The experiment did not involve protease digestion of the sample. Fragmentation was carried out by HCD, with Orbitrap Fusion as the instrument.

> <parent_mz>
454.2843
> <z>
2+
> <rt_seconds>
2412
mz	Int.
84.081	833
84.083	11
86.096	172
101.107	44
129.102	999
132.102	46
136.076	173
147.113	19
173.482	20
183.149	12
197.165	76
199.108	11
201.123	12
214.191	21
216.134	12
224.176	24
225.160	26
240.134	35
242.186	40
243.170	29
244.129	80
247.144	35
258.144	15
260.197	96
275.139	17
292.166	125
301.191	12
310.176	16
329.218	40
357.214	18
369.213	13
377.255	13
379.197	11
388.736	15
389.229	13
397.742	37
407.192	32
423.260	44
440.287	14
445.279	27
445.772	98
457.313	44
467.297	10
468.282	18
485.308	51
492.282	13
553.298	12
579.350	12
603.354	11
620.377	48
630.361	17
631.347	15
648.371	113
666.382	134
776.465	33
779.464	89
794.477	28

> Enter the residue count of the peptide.
8 residues.

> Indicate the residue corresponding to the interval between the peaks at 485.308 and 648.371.
A residue mass of 163.063, that of tyrosine (Y), matches the observed gap of 163.063.

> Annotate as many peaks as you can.
m/z 84.081: immonium K-NH3
m/z 136.076: immonium Y
m/z 86.096: immonium L/I
m/z 666.382: y6
m/z 648.371: b6
m/z 445.772: precursor-NH3^2
m/z 260.197: y2
m/z 779.464: y7
m/z 244.129: int SGV
m/z 485.308: b5
m/z 620.377: a6
m/z 132.102: y1
m/z 423.260: y3
m/z 457.313: a5
m/z 101.107: a1
m/z 329.218: b3
m/z 242.186: b2
m/z 240.134: int LSG-H2O
m/z 776.465: b7
m/z 407.192: int SGVY
m/z 243.170: y2-NH3
m/z 445.279: precursor-H2O^2
m/z 225.160: b2-NH3
m/z 224.176: b2-H2O
m/z 214.191: a2
m/z 468.282: b5-NH3
m/z 357.214: int LSGV
m/z 630.361: b6-H2O
m/z 258.144: int LSG
m/z 388.736: b7^2
m/z 631.347: b6-NH3
m/z 369.213: b4-NH3
m/z 579.350: y5
m/z 467.297: b5-H2O

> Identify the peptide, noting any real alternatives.
KLSGVYKL (prob. 98%)